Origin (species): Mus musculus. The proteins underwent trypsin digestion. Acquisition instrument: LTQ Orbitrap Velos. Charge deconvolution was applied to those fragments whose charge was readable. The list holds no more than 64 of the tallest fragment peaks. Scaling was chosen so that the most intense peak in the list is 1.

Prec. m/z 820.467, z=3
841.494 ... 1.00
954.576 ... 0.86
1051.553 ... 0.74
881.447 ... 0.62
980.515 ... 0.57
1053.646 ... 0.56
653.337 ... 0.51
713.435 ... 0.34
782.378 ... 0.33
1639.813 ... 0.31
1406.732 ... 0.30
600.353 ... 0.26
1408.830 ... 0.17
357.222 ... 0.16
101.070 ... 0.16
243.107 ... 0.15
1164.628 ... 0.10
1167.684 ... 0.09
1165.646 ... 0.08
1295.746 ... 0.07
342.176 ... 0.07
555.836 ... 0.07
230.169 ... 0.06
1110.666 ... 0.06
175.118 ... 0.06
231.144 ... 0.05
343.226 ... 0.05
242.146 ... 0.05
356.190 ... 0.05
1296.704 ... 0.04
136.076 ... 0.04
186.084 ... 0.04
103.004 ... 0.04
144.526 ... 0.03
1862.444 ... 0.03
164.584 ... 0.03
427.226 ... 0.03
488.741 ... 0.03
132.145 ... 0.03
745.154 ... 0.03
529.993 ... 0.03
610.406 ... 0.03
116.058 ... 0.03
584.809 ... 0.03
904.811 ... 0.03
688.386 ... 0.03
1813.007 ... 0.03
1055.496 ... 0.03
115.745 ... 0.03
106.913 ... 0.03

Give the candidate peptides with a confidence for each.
{"[TMT6plex]-LQEIQLVGGQLAVVEPYAFR": "secure"}

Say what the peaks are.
[(841.494, "b5"), (954.576, "b6"), (1051.553, "y9"), (881.447, "y7"), (980.515, "y8"), (1053.646, "b7"), (653.337, "y5"), (713.435, "b4"), (782.378, "y6"), (1406.732, "y13"), (600.353, "b3"), (1408.830, "b11"), (101.070, "imm. Q"), (243.107, "internal-GGQ"), (1164.628, "y10"), (1167.684, "b9"), (1295.746, "b10"), (342.176, "internal-VGGQ"), (230.169, "intact tag"), (1110.666, "b8"), (175.118, "y1"), (242.146, "internal-IQ"), (356.190, "internal-GGQL"), (136.076, "imm. Y")]

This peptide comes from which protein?
Leucine-rich repeat and immunoglobulin-like domain-containing nogo receptor-interacting protein 1 (Lingo1, Q9D1T0), residues 307 to 326.

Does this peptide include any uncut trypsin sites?
It has none.

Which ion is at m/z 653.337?
The peak at m/z 653.337 comes from y5, that is, the last 5 residues (PYAFR), charge 1+.